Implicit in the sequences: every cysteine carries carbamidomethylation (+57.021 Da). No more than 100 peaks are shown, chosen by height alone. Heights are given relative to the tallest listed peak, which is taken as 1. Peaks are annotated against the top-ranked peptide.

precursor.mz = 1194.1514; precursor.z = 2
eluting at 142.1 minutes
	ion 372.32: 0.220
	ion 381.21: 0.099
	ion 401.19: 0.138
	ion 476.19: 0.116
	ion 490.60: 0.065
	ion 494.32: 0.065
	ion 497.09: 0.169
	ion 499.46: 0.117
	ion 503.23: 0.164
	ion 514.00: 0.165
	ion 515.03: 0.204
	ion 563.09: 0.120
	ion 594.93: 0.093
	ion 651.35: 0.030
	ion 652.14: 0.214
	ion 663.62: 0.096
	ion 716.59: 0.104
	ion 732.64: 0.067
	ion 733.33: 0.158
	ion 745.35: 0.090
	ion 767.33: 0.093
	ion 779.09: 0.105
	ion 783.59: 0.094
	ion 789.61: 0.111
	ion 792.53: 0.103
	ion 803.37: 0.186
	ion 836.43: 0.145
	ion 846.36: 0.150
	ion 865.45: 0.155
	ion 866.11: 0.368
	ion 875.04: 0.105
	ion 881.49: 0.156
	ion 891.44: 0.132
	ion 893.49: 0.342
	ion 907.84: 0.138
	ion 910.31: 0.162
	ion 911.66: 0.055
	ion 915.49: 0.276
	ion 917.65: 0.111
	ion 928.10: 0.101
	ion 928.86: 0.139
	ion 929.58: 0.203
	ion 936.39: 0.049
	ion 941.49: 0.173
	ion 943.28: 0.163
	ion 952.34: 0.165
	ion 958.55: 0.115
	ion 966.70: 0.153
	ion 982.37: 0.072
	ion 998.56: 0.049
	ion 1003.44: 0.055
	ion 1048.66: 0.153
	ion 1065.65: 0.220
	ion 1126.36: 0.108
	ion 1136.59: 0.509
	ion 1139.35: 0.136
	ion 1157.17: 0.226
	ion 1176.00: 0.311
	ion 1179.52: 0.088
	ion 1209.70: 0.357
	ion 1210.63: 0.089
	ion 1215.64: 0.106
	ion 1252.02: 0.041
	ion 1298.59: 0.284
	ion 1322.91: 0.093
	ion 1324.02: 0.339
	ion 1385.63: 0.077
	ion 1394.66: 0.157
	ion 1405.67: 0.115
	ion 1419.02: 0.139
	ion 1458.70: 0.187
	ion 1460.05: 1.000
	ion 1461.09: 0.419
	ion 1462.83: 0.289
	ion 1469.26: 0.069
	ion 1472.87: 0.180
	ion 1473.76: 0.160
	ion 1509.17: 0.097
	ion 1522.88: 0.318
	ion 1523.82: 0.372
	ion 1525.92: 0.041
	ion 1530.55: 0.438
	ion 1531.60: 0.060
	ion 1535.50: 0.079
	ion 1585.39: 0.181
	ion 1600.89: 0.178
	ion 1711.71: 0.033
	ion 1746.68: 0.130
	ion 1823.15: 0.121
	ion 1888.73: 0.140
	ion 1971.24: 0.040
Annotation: 865.45: y7+, 966.70: y8+, 1065.65: y9+, 1136.59: y10+, 1460.05: y13+, 1530.55: y14+, 1971.24: y18+, 1322.91: b13+, 1522.88: b15+, 1048.66: y9-NH3+, 910.31: b9-H2O+, 1461.09: y13+ isotope, 1523.82: b15+ isotope, 1531.60: y14+ isotope
Likeliest peptide: TSDIPETLAPLIAVTPSTELYR 0.90
Formula: C107H175N25O36
Share of listed intensity explained: 27%
Bond coverage: 7 of 21
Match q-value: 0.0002
Taxon: Escherichia coli
Neutral mass: 2386.288 Da
Order not shown by the fragments: T1-I4, P5-L8, P10-I12, P16-R22

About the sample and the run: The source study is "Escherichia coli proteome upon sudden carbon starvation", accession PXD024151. organism=Escherichia coli. Proteolysis: trypsin. Instrument and fragmentation method: LTQ Orbitrap Elite, CID. Fragment m/z values are accurate only to about 0.5.